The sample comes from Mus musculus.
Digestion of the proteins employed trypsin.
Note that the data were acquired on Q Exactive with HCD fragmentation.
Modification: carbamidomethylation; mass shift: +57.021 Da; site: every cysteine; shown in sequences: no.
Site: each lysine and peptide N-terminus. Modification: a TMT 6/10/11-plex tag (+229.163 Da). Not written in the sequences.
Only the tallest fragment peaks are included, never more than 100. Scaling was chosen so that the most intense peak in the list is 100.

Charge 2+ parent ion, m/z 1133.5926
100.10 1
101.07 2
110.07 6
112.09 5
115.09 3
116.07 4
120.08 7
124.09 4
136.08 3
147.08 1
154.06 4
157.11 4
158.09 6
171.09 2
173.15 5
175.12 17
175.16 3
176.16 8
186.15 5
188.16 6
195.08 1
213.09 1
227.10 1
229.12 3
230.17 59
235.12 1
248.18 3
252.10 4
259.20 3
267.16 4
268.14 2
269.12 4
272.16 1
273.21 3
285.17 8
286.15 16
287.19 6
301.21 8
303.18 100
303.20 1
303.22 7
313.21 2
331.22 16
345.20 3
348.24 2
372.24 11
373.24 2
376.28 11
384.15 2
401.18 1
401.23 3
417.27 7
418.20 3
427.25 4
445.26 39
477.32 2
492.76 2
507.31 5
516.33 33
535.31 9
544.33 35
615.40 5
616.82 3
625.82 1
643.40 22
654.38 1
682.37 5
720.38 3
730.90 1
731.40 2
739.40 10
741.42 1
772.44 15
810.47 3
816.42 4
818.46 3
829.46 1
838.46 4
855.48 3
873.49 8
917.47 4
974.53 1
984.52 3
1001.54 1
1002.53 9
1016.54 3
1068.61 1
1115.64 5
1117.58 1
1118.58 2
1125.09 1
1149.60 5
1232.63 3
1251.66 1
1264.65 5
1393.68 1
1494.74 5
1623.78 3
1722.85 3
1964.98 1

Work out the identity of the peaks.
101.07 Q immonium, 112.09 R-NH3 immonium, 120.08 F immonium, 157.11 y(1)-H2O, 158.09 y(1)-NH3, 175.12 y(1), 229.12 int. VE, 230.17 cleaved tag, 272.16 int. TGL, 285.17 y(2)-H2O, 286.15 y(2)-NH3, 303.18 y(2), 303.22 a(1), 331.22 b(1), 401.18 y(3)-NH3, 417.27 a(2), 418.20 y(3), 427.25 b(2)-H2O, 445.26 b(2), 516.33 a(3), 544.33 b(3), 615.40 a(4), 643.40 b(4), 772.44 b(5), 816.42 y(7), 855.48 b(6)-H2O, 873.49 b(6), 917.47 y(8), 974.53 a(7), 984.52 b(7)-H2O, 1002.53 b(7), 1016.54 y(9), 1117.58 y(10), 1118.58 y(10) M+1, 1149.60 b(8), 1232.63 b(9)-H2O, 1264.65 y(11), 1393.68 y(12), 1494.74 y(13), 1623.78 y(14), 1722.85 y(15)

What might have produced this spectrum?
TNVVETEFTVTGLVEDQR
Certainty: 99%

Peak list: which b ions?
b1, b2, b3, b4, b5, b6, b7 and b8.